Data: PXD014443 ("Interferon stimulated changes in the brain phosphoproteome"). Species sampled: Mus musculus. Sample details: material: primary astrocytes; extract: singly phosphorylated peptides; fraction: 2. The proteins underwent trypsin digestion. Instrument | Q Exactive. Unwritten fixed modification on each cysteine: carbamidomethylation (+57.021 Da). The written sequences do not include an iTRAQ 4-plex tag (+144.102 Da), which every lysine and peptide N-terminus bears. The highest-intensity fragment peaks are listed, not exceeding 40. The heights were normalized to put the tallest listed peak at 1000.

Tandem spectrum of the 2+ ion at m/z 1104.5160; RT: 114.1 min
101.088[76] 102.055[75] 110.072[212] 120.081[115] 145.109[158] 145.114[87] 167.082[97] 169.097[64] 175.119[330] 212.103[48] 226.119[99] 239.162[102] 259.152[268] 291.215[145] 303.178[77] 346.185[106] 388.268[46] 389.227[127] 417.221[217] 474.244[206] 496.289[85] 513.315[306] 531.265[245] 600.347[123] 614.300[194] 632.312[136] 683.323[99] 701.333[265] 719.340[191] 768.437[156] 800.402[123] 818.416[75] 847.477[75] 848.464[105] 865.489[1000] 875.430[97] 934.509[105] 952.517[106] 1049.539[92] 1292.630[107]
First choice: NSAGGTSVGWDS[+79.9663]PPASPLQR
P(correct): 99%
Chemical formula: C88[13C]3H143N27[15N]O34P; Precursor error: +2.0 ppm; Explained intensity: 79%; Bonds covered: 15 of 19; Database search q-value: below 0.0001; Protein: Alpha-1-syntrophin (Snta1, Q61234); Position in protein: 172-191; Neutral mass: 2207.017 Da; Order not fixed by the main ion series: W10-S12, P14-A15, P17-L18
Annotation: tag ion = 145.109; int(PA) = 169.097; y1 = 175.119; b1 = 259.152; y2 = 303.178; b2 = 346.185; a3 = 389.227; b3 = 417.221; b4 = 474.244; y4-17 = 496.289; y4 = 513.315; b5 = 531.265; y5 = 600.347; b6-18 = 614.300; b6 = 632.312; b7-18 = 701.333; b7 = 719.340; y7 = 768.437; b8-18 = 800.402; b8 = 818.416; y8-18 = 847.477; y8-17 = 848.464; y8 = 865.489; b9 = 875.430; y9-98 = 934.509; y10-98 = 1049.539; y12-98 = 1292.630